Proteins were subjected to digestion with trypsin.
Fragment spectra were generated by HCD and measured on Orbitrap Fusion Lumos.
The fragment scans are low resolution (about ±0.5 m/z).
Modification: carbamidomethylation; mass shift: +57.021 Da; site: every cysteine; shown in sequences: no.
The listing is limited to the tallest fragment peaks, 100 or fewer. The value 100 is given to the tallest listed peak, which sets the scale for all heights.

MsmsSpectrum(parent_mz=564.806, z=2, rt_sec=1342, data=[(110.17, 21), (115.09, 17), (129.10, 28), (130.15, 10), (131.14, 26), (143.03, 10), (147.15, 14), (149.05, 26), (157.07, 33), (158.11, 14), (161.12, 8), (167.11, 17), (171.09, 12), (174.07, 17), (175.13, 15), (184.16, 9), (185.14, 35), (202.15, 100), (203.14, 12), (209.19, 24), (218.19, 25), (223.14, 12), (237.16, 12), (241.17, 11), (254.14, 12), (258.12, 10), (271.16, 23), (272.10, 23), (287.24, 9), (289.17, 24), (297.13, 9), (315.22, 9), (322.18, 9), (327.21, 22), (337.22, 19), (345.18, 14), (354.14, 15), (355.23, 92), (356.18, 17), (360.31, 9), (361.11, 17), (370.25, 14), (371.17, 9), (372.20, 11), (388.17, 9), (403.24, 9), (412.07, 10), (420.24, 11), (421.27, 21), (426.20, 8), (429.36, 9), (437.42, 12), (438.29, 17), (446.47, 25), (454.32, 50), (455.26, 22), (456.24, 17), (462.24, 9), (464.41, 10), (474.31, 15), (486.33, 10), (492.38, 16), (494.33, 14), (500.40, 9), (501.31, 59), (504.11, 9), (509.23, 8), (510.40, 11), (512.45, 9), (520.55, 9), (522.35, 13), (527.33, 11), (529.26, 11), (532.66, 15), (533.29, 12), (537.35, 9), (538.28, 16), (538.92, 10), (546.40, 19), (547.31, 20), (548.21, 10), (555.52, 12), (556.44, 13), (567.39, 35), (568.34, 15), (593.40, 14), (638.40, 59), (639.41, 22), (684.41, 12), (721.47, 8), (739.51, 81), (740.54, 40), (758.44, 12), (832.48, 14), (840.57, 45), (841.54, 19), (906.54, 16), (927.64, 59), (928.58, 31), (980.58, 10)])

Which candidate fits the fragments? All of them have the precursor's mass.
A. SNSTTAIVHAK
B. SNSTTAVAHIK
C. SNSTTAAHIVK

A, which is SNSTTAIVHAK. b and y ion matches: 14 for A, 10 for B and 10 for C.

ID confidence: very strong
Matched peaks: b2 = 202.15; y3 = 355.23; y7 = 739.51; y9 = 927.64; y6 = 638.40; y4 = 454.32; y8 = 840.57; y7 iso1 = 740.54; b2-NH3 = 185.14; y5 = 567.39; y9 iso1 = 928.58; y2 = 218.19; b3 = 289.17; b3-H2O = 271.16; y6 iso1 = 639.41; immonium H = 110.17; y3-H2O = 337.22; y8 iso1 = 841.54; a2 = 174.07; y3 iso1 = 356.18; y5 iso1 = 568.34; y1 = 147.15; b4-H2O = 372.20; b2-H2O = 184.16; y7-H2O = 721.47